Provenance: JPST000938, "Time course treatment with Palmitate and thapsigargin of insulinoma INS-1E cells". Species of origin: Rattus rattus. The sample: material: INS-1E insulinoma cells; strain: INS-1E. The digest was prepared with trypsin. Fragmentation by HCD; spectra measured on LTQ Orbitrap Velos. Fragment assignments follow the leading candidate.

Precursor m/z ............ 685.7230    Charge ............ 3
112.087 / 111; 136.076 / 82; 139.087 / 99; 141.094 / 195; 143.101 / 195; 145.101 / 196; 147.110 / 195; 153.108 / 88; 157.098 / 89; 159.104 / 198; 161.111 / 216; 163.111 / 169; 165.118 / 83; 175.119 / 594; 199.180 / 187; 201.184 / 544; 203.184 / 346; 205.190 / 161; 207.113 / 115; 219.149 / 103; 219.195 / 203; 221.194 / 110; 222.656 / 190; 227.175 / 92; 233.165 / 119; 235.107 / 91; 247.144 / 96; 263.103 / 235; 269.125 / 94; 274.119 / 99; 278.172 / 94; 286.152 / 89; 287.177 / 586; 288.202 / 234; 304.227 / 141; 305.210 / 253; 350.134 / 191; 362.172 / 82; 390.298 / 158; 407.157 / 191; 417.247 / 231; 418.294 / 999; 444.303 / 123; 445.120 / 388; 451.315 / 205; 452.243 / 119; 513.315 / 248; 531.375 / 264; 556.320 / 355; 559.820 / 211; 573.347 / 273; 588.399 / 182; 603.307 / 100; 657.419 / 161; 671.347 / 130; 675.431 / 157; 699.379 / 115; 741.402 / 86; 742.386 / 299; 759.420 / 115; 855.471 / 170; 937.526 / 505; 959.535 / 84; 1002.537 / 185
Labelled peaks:
175.119 y1 +R
288.202 y2 +I
444.303 y3 +R
222.656 y3^2+
573.347 y4 +E
287.177 y4^2+
759.420 y6 +AD
559.820 y9^2+ +VFI
418.294 b1 +(itraq8)-L
531.375 b2 +L
588.399 b3 +G
675.431 b4 +S
937.526 b6 +FD
556.320 y4-NH3
278.172 y4-H2O^2+
671.347 y5-NH3
741.402 y6-H2O
742.386 y6-NH3
855.471 y7-NH3
1002.537 y8-NH3
657.419 b4-H2O
390.298 a1
207.113 internal SF-CO
219.149 internal VF-CO
235.107 internal SF
247.144 internal VF
263.103 internal FD
286.152 internal ER
350.134 internal SFD
362.172 internal FDV
407.157 internal GSFD
112.087 R-NH3 immonium
305.210 cleaved tag
Candidate: (itraq8)-LLGSFDVFIADERIR - 99%
Mods: an iTRAQ 8-plex tag on the N-terminus; Monoisotopic mass: 2054.1467 Da; Mass error: +0.2 ppm; Share of listed intensity explained: 59%; Bond coverage: 10 of 14; Protein match: Ribosomal L1 domain-containing protein 1 (Rsl1d1, Q7TQ86); Residues: 117-131; Observed mass: 2054.147 Da